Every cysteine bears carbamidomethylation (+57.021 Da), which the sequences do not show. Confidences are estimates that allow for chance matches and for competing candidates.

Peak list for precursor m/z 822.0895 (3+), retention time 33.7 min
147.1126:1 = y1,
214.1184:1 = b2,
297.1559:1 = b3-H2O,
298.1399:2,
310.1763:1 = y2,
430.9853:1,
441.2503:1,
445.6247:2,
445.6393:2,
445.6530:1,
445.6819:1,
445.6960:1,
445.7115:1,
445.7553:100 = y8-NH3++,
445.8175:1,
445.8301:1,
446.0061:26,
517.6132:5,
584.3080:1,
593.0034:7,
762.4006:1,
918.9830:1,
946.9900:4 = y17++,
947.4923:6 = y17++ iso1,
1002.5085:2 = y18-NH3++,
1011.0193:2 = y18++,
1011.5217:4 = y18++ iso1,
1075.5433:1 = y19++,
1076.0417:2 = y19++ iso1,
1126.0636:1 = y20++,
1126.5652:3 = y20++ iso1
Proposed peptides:
1) (+43.01)-AVTEQGAELSNEERNLLSVAYK (strong)
Modified residues: carbamylation on the N-terminus
Theoretical neutral mass: 2463.2241 Da
Precursor error: +9.1 ppm
Matched intensity: 70%
Protein: 14-3-3 protein theta (YWHAQ, P27348)
Position in protein: 28-49
Measured neutral mass: 2463.247 Da
Order taken from the database: A1-V2, G6-A20

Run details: Sampled organism(s): Homo sapiens. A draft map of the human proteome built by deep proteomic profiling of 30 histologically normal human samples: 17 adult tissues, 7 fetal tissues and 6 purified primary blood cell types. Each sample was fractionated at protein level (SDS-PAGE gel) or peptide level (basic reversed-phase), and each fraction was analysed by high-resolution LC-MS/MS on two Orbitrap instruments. Experimental condition: clinical group: histologically normal; time: fetal; material: ovary; extract: basic reversed-phase peptide fractionation; method: basic reversed-phase fractionation, LTQ Orbitrap Velos; fraction: 06. Digestion protease: trypsin. For these spectra the fragmentation method was HCD.